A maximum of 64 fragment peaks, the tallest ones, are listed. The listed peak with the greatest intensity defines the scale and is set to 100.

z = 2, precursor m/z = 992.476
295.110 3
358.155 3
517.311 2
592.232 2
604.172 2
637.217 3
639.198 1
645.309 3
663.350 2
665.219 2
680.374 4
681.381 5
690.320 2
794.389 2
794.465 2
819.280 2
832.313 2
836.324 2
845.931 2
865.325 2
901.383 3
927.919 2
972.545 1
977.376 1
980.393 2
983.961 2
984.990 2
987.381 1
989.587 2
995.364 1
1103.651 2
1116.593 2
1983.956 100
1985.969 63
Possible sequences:
#1 MYNDDELNPVLYQNKK (confidence 0.90)
Mods: none
Molecular formula: C87H134N22O29S
Calculated monoisotopic mass: 1982.9408 Da
Backbone bonds with an ion: 5 of 15
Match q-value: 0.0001
Species: Flavobacterium johnsoniae
Neutral mass: 1982.937 Da
Ions assigned: 517.311 y4, 680.374 y5 +Y, 989.587 y8 +PVL, 295.110 b2 +MY, 639.198 b5 +NDD, 995.364 b8 +ELN, 663.350 y5-NH3, 972.545 y8-NH3, 977.376 b8-H2O, 983.961 p-NH3++, 1983.956 p

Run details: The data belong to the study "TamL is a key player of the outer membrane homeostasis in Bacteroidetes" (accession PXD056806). Organism: Flavobacterium johnsoniae. Digestion was done with trypsin. Mass spectrometer used: timsTOF Pro.